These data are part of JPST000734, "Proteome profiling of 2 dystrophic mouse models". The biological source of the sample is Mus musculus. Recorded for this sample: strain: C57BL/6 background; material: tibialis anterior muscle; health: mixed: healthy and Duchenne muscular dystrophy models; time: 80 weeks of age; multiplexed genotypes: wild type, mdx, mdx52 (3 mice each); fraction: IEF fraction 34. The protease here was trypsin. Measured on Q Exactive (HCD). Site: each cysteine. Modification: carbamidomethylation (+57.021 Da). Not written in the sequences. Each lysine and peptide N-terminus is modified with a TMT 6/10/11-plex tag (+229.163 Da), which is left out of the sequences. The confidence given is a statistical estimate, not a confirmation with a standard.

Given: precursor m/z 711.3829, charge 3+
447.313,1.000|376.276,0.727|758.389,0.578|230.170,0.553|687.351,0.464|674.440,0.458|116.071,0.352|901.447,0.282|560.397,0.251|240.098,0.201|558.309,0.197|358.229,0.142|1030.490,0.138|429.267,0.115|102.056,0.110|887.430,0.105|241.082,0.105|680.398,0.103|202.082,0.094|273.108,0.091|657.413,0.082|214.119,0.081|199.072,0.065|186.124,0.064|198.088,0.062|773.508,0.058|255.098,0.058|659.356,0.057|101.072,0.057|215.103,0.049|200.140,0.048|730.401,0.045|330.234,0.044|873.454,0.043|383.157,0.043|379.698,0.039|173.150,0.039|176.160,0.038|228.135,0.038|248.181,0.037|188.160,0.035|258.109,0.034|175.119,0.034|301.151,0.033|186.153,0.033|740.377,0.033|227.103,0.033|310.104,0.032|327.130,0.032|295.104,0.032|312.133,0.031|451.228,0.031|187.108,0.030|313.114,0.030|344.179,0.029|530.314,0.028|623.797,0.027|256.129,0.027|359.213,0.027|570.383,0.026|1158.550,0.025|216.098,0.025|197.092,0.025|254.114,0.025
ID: QAEEAE(+14.02)EQSNVNLAK
Match probability: 85%
Other possibilities: something unlisted 15%
Modified residues: methylation on E6
Molecular formula: C84[13C]8H152N22[15N]2O33
Calculated monoisotopic mass: 2131.1163 Da
Precursor mass error: +5.0 ppm
Matched intensity: 81%
Bonds covered: 13 of 14
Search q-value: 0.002
Measured neutral mass: 2131.127 Da
Fragment assignments:
447.313,1.000 (y2)|376.276,0.727 (y1)|758.389,0.578 (b5)|230.170,0.553 (whole tag)|687.351,0.464 (b4)|674.440,0.458 (y4)|116.071,0.352 (?)|901.447,0.282 (b6)|560.397,0.251 (y3)|240.098,0.201 (internal-EQ-H2O)|558.309,0.197 (b3)|358.229,0.142 (b1)|1030.490,0.138 (b7)|429.267,0.115 (b2)|102.056,0.110 (imm(E))|887.430,0.105 (?)|241.082,0.105 (?)|680.398,0.103 (?)|202.082,0.094 (internal-SN)|273.108,0.091 (internal-E(+14.02)E)|657.413,0.082 (y4-NH3)|214.119,0.081 (internal-NV)|199.072,0.065 (?)|186.124,0.064 (internal-NV-CO)|198.088,0.062 (internal-QS-H2O)|773.508,0.058 (y5)|255.098,0.058 (internal-E(+14.02)E-H2O)|659.356,0.057 (a4)|101.072,0.057 (imm(Q))|215.103,0.049 (internal-AE(+14.02))|200.140,0.048 (internal-NL-CO)|730.401,0.045 (?)|330.234,0.044 (a1)|873.454,0.043 (a6)|383.157,0.043 (?)|379.698,0.039 (?)|173.150,0.039 (?)|176.160,0.038 (?)|228.135,0.038 (internal-NL)|248.181,0.037 (?)|188.160,0.035 (?)|258.109,0.034 (internal-EQ)|175.119,0.034 (?)|301.151,0.033 (internal-SNV)|186.153,0.033 (?)|740.377,0.033 (b5-H2O)|227.103,0.033 (?)|310.104,0.032 (?)|327.130,0.032 (?)|295.104,0.032 (?)|312.133,0.031 (?)|451.228,0.031 (?)|187.108,0.030 (internal-AE(+14.02)-CO)|313.114,0.030 (?)|344.179,0.029 (?)|530.314,0.028 (a3)|623.797,0.027 (?)|256.129,0.027 (?)|359.213,0.027 (?)|570.383,0.026 (?)|1158.550,0.025 (b8)|216.098,0.025 (internal-QS)|197.092,0.025 (internal-AE(+14.02)-H2O)|254.114,0.025 (?)